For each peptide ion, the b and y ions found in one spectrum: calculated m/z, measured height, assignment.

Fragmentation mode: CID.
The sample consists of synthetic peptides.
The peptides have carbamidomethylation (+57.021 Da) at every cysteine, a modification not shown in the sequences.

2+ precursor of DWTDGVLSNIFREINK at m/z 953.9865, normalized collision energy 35
302.114	1	b2
374.240	2	y3
403.161	1	b3
503.282	2	y4
518.188	2	b4
575.210	3	b5
617.351	3	y10²⁺
659.383	10	y5
666.885	3	y11²⁺
674.278	7	b6
695.396	79	y12²⁺
702.849	3	b12²⁺
752.910	8	y13²⁺
767.370	5	b13²⁺
787.362	5	b7
803.433	15	y14²⁺
806.452	15	y6
823.912	3	b14²⁺
874.394	3	b8
880.934	3	b15²⁺
896.473	100	y15²⁺
919.536	7	y7
988.437	2	b9
1033.579	11	y8
1101.521	8	b10
1120.611	31	y9
1233.695	35	y10
1248.589	2	b11
1332.763	3	y11
1389.785	6	y12
1404.691	5	b12
1504.812	3	y13
1533.733	10	b13
1605.859	2	y14
1646.817	25	b14
1760.860	5	b15

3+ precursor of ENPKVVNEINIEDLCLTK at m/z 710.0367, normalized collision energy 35
244.093	3	b2
248.160	6	y2
317.683	1	y5²⁺
341.146	1	b3
361.245	5	y3
375.197	1	y6²⁺
439.718	4	y7²⁺
455.735	4	b8²⁺
469.241	2	b4
496.260	11	y8²⁺
512.277	6	b9²⁺
521.275	27	y4
553.282	15	y9²⁺
568.309	3	b5
569.299	9	b10²⁺
609.824	6	y10²⁺
625.841	23	b11²⁺
634.359	13	y5
667.377	4	b6
674.345	8	y11²⁺
690.362	13	b12²⁺
731.366	5	y12²⁺
747.875	3	b13²⁺
749.386	42	y6
781.420	9	b7
804.417	7	b14²⁺
830.435	6	y14²⁺
878.429	100	y7
884.433	6	b15²⁺
894.482	4	y15²⁺
910.463	5	b8
940.975	6	b16²⁺
991.513	42	y8
1000.030	1	y17²⁺
1023.547	7	b9
1105.556	60	y9
1137.590	3	b10
1218.640	3	y10

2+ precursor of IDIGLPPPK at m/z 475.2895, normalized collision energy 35
219.639	2	y4²⁺
229.118	29	b2
244.166	3	y2
341.218	9	y3
342.202	16	b3
361.234	37	y7²⁺
399.224	17	b4
418.747	1	y8²⁺
438.271	100	y4
512.308	53	b5
551.355	10	y5
608.377	60	y6
609.361	26	b6
706.413	3	b7
721.461	67	y7
803.466	1	b8
836.488	11	y8

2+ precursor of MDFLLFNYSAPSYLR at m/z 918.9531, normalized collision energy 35
288.203	2	y2
394.143	5	b3
451.266	3	y3
507.227	4	b4
538.298	2	y4
620.311	10	b5
635.351	100	y5
665.843	2	y11²⁺
706.388	37	y6
722.385	3	y12²⁺
767.380	14	b6
793.420	39	y7
795.919	9	y13²⁺
853.433	2	y14²⁺
881.423	8	b7
956.484	21	y8
1044.486	15	b8
1070.526	31	y9
1131.518	11	b9
1202.555	30	b10
1217.595	39	y10
1330.679	13	y11
1549.703	2	b13
1662.787	2	b14

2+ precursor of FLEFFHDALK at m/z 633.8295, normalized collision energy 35
260.197	4	y2
261.160	30	b2
331.234	12	y3
365.698	2	y6²⁺
390.202	23	b3
439.232	6	y7²⁺
446.261	21	y4
503.753	36	y8²⁺
504.235	33	b8²⁺
537.271	10	b4
560.777	25	b9²⁺
583.320	42	y5
684.339	4	b5
730.388	60	y6
821.398	13	b6
877.457	89	y7
936.425	15	b7
1006.499	100	y8
1007.462	73	b8
1119.583	3	y9
1120.546	29	b9

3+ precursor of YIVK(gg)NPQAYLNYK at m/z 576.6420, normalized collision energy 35
277.155	15	b2
350.687	1	y5²⁺
376.223	3	b3
386.205	1	y6²⁺
415.232	1	b6²⁺
424.219	2	y3
479.261	5	b7²⁺
498.761	32	y8²⁺
514.780	5	b8²⁺
537.303	3	y4
555.783	11	y9²⁺
596.311	1	b9²⁺
618.361	4	b4
652.854	1	b10²⁺
676.852	10	y10²⁺
700.366	8	y5
726.386	100	y11²⁺
732.404	9	b5
771.404	12	y6
782.928	3	y12²⁺
996.515	1	y8

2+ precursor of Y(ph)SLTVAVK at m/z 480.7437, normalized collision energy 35
147.113	20	y1
246.181	18	y2
315.713	3	y6²⁺
317.218	100	y3
331.069	23	b2
416.287	36	y4
444.153	9	b3
517.334	72	y5
545.201	21	b4
630.419	55	y6
644.269	32	b5
715.306	17	b6
717.451	6	y7
814.375	59	b7